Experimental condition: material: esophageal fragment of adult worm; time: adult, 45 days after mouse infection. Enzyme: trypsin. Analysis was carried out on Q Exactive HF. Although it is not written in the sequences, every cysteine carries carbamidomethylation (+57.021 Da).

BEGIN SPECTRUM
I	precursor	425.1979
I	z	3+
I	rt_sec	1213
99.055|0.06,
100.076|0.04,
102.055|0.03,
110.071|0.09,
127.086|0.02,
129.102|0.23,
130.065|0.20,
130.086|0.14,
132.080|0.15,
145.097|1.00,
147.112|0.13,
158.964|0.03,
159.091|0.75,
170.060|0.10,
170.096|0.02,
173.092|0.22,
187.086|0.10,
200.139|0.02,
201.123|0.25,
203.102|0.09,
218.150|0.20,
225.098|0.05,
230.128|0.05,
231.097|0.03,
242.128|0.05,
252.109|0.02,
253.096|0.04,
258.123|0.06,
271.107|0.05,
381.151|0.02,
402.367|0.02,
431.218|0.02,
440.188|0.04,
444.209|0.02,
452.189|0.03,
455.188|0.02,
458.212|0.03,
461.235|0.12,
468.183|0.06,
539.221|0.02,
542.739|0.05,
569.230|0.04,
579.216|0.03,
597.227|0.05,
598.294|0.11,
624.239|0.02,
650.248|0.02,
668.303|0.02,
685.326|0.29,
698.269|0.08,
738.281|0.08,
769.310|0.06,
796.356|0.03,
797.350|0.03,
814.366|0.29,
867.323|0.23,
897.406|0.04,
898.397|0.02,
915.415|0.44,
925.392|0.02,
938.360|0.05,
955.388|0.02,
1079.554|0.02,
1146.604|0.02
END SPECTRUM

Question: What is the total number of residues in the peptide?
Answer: Number of residues: 11.

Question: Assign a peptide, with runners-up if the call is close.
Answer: {"TAWTESHNEAK": "near certain"}

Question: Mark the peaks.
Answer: 147.112 is y1; 218.150 is y2; 461.235 is y4; 598.294 is y5; 685.326 is y6; 814.366 is y7; 915.415 is y8; 458.212 is y8++; 173.092 is b2; 129.102 is y1-H2O; 130.086 is y1-NH3; 200.139 is y2-H2O; 201.123 is y2-NH3; 444.209 is y4-NH3; 668.303 is y6-NH3; 796.356 is y7-H2O; 897.406 is y8-H2O; 898.397 is y8-NH3; 542.739 is y9-NH3++; 145.097 is a2; 203.102 is internal TE-CO; 225.098 is internal SH; 230.128 is internal AW-CO; 231.097 is internal TE; 252.109 is internal HN; 258.123 is internal AW; 381.151 is internal HNE; 452.189 is internal HNEA; 455.188 is internal TESH; 468.183 is internal ESHN; 102.055 is E immonium; 110.071 is H immonium; 159.091 is W immonium